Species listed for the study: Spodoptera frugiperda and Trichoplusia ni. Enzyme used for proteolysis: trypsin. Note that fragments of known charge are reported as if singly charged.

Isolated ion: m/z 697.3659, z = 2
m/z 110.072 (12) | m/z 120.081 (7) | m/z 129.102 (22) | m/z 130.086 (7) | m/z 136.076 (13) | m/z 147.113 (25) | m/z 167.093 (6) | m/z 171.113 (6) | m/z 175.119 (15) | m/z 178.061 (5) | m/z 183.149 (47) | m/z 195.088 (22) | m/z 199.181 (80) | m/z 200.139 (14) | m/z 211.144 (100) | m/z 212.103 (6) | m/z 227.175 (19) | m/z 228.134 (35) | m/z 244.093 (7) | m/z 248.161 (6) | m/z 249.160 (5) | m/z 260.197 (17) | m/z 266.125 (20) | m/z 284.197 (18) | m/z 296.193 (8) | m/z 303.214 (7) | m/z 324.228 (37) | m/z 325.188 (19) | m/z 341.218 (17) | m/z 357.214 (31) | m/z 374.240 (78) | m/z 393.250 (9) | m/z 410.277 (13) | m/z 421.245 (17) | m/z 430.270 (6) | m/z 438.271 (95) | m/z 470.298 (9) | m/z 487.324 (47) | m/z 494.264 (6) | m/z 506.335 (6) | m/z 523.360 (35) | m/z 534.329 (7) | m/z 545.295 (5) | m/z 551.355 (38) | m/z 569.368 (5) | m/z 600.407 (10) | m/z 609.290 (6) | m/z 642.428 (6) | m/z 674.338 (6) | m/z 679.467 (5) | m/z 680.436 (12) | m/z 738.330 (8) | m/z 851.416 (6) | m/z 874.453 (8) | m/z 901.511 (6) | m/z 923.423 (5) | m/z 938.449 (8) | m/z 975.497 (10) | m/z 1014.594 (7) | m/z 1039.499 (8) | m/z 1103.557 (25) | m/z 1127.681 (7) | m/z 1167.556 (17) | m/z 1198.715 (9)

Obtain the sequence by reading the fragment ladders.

The precursor at m/z 697.3659, charge 2+, has a neutral mass of 1392.717 Da.

Starting from water plus a proton (19.018), the y series reads from the C-terminus:
y1 147.113: +128.095 = K
y2 248.161: +101.048 = T
y4 494.264: +246.103 = a gap that could be M(+15.99) + V
y5 609.290: +115.026 = D
y6 738.330: +129.040 = E
y7 851.416: +113.086 = L/I
y8 938.449: +87.033 = S
y9 1039.499: +101.050 = T
y? 1167.556: +128.057 = a gap that could be Q, or A + G
MH+ exceeds the last y ion by 226.17, corresponding to a mass that would fit L/I + L/I

The b series goes from the N-terminus, and its starting value is a proton (1.007):
b2 227.175: +226.168 = a mass that would fit L/I + L/I
b3 284.197: +57.022 = G

Across the two ladders, b 284.197 to the complement of y 1039.499: 71.04 = A

Putting the steps together: [gap 226.168]GATSLED[gap 246.103]TK. This is not a full sequence. Each L may be isoleucine.

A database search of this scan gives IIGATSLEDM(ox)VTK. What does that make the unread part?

II weighs 226.168, for the gap of 226.168.
M(ox)V weighs 246.104, for the gap of 246.103.
Whole peptide: calculated 1392.717 Da, measured 1392.717.

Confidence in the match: 99%
Ion assignments: y1 +K 147.113; y2 +T 248.161; y4 +M(ox)V 494.264; y5 +D 609.290; y6 +E 738.330; y7 +L 851.416; y8 +S 938.449; y9 +T 1039.499; y11 +GA 1167.556; b2 +II 227.175; b3 +G 284.197; y1-H2O 129.102; y1-NH3 130.086; y5-CH4SO 545.295; y6-CH4SO 674.338; y8-CH4SO 874.453; y9-CH4SO 975.497; y11-CH4SO 1103.557; b5-H2O 438.271; a2 199.181